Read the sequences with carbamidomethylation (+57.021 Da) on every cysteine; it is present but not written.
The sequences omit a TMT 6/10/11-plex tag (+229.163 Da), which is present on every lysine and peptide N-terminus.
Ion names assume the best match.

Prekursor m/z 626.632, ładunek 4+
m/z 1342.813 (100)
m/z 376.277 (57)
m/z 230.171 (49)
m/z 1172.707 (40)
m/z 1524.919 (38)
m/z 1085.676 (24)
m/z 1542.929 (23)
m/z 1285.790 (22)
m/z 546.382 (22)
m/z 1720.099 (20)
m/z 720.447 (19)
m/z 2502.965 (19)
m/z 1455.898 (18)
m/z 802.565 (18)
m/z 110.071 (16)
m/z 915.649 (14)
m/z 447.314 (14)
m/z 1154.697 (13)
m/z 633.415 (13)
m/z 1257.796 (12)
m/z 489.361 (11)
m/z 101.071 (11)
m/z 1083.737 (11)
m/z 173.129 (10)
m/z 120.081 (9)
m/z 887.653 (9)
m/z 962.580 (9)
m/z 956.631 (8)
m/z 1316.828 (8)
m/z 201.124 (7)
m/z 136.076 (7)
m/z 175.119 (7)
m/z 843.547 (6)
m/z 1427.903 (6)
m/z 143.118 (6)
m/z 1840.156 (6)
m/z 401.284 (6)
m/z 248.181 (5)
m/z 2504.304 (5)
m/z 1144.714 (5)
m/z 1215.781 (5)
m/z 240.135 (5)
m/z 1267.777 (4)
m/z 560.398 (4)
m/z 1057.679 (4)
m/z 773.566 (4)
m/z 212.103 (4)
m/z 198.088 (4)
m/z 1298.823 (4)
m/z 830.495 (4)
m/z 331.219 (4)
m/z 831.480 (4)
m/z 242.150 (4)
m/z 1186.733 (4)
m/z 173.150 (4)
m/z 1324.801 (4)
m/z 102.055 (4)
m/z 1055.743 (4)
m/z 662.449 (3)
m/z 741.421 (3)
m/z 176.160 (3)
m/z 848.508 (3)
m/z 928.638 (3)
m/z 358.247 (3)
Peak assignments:
1342.813  b8+
376.277  y1+
230.171  whole tag
1172.707  b6+
1524.919  b10-H2O+
1085.676  b5+
1542.929  b10+
1285.790  b7+
546.382  y3+
720.447  y5+
1455.898  b9+
1154.697  b6-H2O+
633.415  y4+
1257.796  a7+
489.361  y2+
101.071  imm. Q
173.129  int SL-CO
956.631  b4+
201.124  int SL
843.547  b3+
1427.903  a9+
1144.714  a6+
1267.777  b7-H2O+
1057.679  a5+
830.495  y6-H2O+
831.480  y6-NH3+
242.150  int QL
1324.801  b8-H2O+
102.055  imm. E
848.508  y6+
928.638  a4+
358.247  b2++
Suggested sequence: QKQLESLGISLQSSGIK
Confidence in the match: 0.99
Not ruled out: none found
Molecular formula: C102[13C]12H198N25[15N]3O33 | Calculated mass: 2502.4990 Da | Share of listed intensity explained: 70% | Observed mass: 2502.499 Da | Stretches of unproven order: Q1-K2

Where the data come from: Derived from Homo sapiens. Recorded for this sample: strain: iPSC line with NKX2-1 GFP and SFTPC tdTomato reporters; material: iPSC-derived alveolar epithelial type 2 cells; genotype: doxycycline-inducible KRAS G12D in AAVS1; extract: whole proteome; tmt mix: doxycycline vs vehicle. The proteins underwent trypsin digestion. Acquisition instrument: Q Exactive HF-X. These are deconvoluted peaks, so an ion of higher charge, the precursor included, can appear at its 1+ m/z.